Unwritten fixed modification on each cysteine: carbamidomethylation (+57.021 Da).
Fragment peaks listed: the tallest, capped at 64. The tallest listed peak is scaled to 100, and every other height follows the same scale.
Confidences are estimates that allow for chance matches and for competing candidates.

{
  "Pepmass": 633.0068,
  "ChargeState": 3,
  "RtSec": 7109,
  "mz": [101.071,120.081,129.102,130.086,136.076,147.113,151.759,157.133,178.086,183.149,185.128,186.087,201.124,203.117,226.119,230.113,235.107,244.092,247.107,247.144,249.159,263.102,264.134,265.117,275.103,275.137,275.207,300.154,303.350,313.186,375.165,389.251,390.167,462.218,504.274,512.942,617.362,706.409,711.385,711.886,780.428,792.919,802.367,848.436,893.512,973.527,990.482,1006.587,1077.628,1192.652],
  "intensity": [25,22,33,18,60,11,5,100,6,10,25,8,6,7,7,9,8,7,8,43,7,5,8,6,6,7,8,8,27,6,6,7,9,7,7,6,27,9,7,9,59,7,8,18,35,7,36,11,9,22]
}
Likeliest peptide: AIQYTQDALIYLN(deam)NKK
Reliability: fairly high, 90%
Next best: AIQYTQDALIYLNN(deam)KK - very low, 10%
Same sequence; the site is what is uncertain.
Monoisotopic mass: 1895.9993 Da
Explained intensity: 68%
Backbone bonds with an ion: 13 of 15
Protein match: YfdX protein (NAMH_1322, B9L5S7)
Measured neutral mass: 1895.999 Da
Order not shown by the fragments: A1-I2, T5-Q6
Fragment ions, taking the likeliest candidate: a2+ (157.133), imm. Y (136.076), y6+ (780.428), y7+ (893.512), y1-H2O+ (129.102), y5+ (617.362), b2+ (185.128), imm. Q (101.071), y10+ (1192.652), y1-NH3+ (130.086), y14-NH3++ (848.436), y1+ (147.113), y8+ (1006.587), internal TQ (230.113), y9+ (1077.628), y12++ iso1 (711.886), internal DAL (300.154), y2+ (275.207), internal YT-H2O (247.107), b7-H2O+ (802.367), y13++ (792.919), y3+ (389.251), y12++ (711.385), y4+ (504.274), internal QD (244.092), b3+ (313.186), internal YT (265.117)

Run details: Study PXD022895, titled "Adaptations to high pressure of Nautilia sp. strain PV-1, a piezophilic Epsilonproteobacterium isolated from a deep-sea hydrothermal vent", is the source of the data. Sampled organism(s): Nautilia sp. PV-1. Cells lysed in Laemmli buffer with sonication and urea, SDS-PAGE gel bands trypsin-digested, peptides desalted on a precolumn and separated on a 75 µm nano column; label-free spectral counting on Q Exactive HF with nanoelectrospray. Experimental condition: strain: PV-1; material: cells; genome: NZ_CP026530. Proteins were proteolysed with trypsin. Instrument = Q Exactive HF.